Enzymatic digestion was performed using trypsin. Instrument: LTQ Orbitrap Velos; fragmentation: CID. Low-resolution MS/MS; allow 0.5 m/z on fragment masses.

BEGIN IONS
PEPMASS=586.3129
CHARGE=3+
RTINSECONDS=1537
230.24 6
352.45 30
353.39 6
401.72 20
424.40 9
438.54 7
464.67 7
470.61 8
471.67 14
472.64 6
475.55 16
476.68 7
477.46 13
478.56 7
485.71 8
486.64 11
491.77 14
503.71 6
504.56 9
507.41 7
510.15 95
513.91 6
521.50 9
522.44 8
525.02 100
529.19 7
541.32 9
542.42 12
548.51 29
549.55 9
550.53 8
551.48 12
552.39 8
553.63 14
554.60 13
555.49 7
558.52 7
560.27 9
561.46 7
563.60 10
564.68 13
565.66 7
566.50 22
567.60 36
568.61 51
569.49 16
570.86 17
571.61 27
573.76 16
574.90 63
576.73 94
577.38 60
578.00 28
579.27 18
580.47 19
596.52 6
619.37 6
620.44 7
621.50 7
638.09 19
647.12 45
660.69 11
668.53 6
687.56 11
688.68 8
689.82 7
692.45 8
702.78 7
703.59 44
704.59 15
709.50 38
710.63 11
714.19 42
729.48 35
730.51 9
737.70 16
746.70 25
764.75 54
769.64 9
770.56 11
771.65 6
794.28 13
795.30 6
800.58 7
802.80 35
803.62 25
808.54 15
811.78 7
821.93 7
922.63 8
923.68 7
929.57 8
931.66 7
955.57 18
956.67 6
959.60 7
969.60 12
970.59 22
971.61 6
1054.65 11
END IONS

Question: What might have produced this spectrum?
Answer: NDTK[Label:13C(6)]EDVFVHQTAIK[Label:13C(6)] (99%)

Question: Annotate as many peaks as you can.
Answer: 438.54 y4, 566.50 y5 +Q, 703.59 y6 +H, 475.55 y8++ +FV, 525.02 y9++ +V, 647.12 y11++ +ED, 714.19 y12++ +K[Label:13C(6)], 764.75 y13++ +T, 510.15 y13+++, 230.24 b2 +ND, 709.50 b6, 808.54 b7 +V, 955.57 b8 +F, 1054.65 b9 +V, 596.52 b10++ +H, 660.69 b11++ +Q, 746.70 b13++ +TA, 577.38 b5-NH3, 692.45 b6-NH3, 548.51 y5-H2O or y14+++, 802.80 y7 or b14++, 704.59 y6 13C, 710.63 b6 13C, 956.67 b8 13C

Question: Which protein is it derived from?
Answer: Y-box-binding protein 1 (YBX1, P67809), residues 78 to 92 (other genes whose proteins hold it: 2).

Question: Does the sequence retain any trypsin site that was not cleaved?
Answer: None.

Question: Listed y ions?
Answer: y4, y5, y6, y8, y9, y11, y12 and y13.

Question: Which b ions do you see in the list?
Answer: b2, b6, b7, b8, b9, b10, b11 and b13.